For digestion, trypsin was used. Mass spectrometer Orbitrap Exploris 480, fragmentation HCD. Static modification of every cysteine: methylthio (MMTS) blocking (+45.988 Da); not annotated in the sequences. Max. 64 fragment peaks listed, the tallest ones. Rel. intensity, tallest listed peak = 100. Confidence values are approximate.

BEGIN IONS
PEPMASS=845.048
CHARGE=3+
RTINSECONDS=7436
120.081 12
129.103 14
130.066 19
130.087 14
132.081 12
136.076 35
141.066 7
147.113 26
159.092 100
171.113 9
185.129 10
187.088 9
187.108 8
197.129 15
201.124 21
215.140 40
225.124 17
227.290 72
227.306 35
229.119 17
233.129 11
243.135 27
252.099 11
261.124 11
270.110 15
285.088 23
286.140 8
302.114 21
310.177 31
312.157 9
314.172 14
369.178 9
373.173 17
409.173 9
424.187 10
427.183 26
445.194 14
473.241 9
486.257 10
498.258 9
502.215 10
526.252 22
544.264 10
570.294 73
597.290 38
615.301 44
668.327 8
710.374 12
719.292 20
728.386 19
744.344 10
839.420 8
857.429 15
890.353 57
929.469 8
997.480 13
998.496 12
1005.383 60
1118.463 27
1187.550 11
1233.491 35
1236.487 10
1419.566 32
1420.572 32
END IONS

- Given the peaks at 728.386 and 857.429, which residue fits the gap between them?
  Spacing 129.043 -> glutamate (E), residue mass 129.043.

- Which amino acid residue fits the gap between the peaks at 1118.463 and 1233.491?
  The spacing comes out at 115.028. That corresponds to aspartate (D), residue mass 115.027.

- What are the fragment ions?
  y1 +K (147.113), y2 +Y (310.177), y3 +Y (473.241), y4 +P (570.294), y5 +C (719.292), y7 +GN (890.353), y8 +D (1005.383), y9 +L (1118.463), y10 +D (1233.491), y11 +W (1419.566), b2 +EL (243.135), b4 +SD (445.194), b5 +V (544.264), b6 +A (615.301), b7 +I (728.386), b8 +E (857.429), y1-18 (129.103), y1-17 (130.087), b2-18 (225.124), b3-18 (312.157), b4-18 (427.183), b5-18 (526.252), b6-18 (597.290), b7-18 (710.374), b8-18 (839.420), b10-18 (997.480), a2 (215.140), VA internal (171.113), AI internal (185.129), SV internal (187.108), LS internal (201.124), DL internal (229.119), PY-28 internal (233.129), PY internal (261.124), DVA internal (286.140), WD internal (302.114), AIE internal (314.172), SDVA internal (373.173), PYY internal (424.187), imm Y (136.076), imm W (159.092), y11+i (1420.572)

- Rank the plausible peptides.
  ELSDVAIEASVWDLDGNCPYYK
Match confidence: firm, 99%

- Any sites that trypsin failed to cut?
  Zero missed sites.